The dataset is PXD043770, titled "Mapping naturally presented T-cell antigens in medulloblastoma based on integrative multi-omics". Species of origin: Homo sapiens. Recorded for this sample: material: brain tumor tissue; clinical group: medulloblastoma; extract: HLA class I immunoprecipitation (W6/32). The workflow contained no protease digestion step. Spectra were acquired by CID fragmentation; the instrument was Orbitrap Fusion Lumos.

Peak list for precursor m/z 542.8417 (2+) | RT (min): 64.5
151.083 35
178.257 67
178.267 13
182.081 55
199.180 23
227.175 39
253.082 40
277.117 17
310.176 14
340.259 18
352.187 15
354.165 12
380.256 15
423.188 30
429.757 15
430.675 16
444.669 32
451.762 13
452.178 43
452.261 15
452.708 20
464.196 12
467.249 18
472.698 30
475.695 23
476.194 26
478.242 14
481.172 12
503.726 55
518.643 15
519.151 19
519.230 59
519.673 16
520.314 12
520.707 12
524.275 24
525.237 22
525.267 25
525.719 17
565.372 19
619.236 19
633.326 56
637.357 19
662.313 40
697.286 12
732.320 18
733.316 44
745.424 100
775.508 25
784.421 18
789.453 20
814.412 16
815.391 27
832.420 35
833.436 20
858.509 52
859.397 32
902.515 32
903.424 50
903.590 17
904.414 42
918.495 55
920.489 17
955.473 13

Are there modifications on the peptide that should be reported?
No, nothing to report.

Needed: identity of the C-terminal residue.
The residue is tyrosine (Y).

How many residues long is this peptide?
9 residues long.

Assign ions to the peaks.
745.424 [y6]; 182.081 [y1]; 858.509 [y7]; 227.175 [b2]; 199.180 [a2]; 565.372 [b5]; 340.259 [b3]; 429.757 [y7++]; 520.314 [y4]

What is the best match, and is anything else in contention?
LLLQPKIPY, fairly high, 90%